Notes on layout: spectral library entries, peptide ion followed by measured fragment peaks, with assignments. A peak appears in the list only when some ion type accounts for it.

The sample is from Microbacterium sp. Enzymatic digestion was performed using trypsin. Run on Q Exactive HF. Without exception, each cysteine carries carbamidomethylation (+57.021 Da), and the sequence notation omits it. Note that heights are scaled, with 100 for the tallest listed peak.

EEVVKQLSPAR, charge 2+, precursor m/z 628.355
259.092 98 b2
340.151 24 b3-H2O
358.159 35 b3
543.326 33 y5
671.382 100 y6
799.474 89 y7
898.544 29 y8
Estimated confidence: very high, 99%